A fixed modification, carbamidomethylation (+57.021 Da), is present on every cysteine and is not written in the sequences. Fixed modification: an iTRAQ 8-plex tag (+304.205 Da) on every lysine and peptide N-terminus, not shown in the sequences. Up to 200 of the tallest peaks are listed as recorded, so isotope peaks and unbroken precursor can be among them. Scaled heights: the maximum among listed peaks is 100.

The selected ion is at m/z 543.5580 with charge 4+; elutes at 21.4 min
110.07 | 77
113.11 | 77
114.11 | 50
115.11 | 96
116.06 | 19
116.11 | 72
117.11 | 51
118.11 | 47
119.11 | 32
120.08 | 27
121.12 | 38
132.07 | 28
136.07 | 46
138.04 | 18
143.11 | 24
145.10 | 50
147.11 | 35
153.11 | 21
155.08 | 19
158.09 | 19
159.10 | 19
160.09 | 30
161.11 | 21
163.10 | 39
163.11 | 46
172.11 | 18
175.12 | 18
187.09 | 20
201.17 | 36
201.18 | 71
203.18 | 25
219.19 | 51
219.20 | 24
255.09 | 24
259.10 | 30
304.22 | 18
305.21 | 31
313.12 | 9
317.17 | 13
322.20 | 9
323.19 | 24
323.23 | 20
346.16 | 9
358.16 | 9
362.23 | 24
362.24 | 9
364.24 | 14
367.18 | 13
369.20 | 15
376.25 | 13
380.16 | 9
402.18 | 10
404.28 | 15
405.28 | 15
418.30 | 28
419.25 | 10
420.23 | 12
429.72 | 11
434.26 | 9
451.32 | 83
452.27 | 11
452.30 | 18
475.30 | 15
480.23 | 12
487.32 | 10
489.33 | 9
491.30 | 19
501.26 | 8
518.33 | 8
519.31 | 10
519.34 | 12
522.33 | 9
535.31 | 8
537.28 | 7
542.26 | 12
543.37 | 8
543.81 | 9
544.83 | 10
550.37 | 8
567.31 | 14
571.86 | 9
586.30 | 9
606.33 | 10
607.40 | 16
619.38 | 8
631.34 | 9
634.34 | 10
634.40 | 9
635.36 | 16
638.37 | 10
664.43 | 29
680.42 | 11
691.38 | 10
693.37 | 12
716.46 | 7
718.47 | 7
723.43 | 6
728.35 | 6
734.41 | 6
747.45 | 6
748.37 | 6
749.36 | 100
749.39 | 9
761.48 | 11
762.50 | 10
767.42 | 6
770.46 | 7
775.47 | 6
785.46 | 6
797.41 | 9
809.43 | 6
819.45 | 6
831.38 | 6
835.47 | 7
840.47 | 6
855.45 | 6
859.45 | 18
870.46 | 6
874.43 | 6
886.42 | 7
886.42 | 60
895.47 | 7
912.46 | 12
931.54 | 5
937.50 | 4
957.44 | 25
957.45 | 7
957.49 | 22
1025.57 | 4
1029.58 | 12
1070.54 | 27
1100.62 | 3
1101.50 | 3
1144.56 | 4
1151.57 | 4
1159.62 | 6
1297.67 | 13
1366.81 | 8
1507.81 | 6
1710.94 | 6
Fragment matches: y1+ 451.32; y3+ 607.40; y4+ 664.43; y5+ 761.48; b1+ 404.28; b2+ 519.31; b3+ 634.34; b4+ 749.36; b5+ 886.42; b6+ 957.45; b7+ 1070.54; b9+ 1297.67; b11+ 1507.81; a3+ 606.33; immonium H 110.07; intact tag 305.21; reporter 113.11; reporter 114.11; reporter 115.11; reporter 116.11; reporter 117.11; reporter 118.11; reporter 119.11; reporter 121.12
Assignment: VDDDHAIVQIPGGVK
Estimated probability: 0.99
Runners-up: none
Theoretical neutral mass: 2170.2207 Da
Share of listed intensity explained: 36%
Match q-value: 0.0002
Source protein: rRNA biogenesis protein RRP5 (Ahy_A02g004987, A0A445E5L4)
Species: Arachis hypogaea
Neutral mass: 2170.203 Da

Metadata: This one is from Arachis hypogaea. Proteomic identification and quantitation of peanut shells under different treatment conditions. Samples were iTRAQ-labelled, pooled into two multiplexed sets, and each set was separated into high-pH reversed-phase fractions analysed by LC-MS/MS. Experimental condition: run type: fraction series; material: shell; extract: high-pH reversed-phase peptide fraction; itraq channels: mixed treatment conditions. The proteins had been digested by trypsin. Measurements were performed with TripleTOF 5600 as the instrument.